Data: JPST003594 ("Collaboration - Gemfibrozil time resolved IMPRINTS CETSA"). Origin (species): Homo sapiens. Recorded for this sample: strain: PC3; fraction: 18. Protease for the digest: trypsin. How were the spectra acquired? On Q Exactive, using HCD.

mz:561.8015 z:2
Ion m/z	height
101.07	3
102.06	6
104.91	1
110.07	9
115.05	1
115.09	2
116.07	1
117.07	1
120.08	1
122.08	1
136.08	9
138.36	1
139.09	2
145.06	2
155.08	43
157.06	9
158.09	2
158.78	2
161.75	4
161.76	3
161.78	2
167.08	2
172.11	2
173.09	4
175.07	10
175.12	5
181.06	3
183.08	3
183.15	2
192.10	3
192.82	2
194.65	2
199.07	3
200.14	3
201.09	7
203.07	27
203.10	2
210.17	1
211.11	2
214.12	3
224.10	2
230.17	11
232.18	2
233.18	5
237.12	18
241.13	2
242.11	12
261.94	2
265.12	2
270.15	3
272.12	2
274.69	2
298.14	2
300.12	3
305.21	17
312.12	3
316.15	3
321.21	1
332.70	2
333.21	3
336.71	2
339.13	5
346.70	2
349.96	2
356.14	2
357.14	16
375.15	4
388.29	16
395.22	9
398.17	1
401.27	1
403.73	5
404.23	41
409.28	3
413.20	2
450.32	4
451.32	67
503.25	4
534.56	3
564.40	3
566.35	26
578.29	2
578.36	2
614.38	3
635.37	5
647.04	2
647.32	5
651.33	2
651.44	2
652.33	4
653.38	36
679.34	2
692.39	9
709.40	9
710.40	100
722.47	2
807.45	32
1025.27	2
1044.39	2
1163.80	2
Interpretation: SDLPGSDK[TMTpro]
Confidence: high, 99%
Mods: a TMTpro tag on K8
Elemental formula: C41[13C]7H80N10[15N]2O18
Cleavages seen: 6 of 7
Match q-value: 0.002
Protein: Na(+)/H(+) exchange regulatory cofactor NHE-RF2 (NHERF2, Q15599)
Protein positions: 275-282
Organism: Homo sapiens
Order taken from the database: S1-D2
Ions assigned:
117.07 → int(GS-28)
145.06 → int(GS)
155.08 → int(PG)
175.07 → a2
203.07 → b2
224.10 → int(PGS-18)
242.11 → int(PGS)
298.14 → b3-18
305.21 → tag ion
316.15 → b3
346.70 → y4-18^2
357.14 → int(PGSD)
395.22 → y5-18^2
404.23 → y5^2
413.20 → b4
451.32 → y1
566.35 → y2
635.37 → y3-18
653.38 → y3
692.39 → y4-18
710.40 → y4
807.45 → y5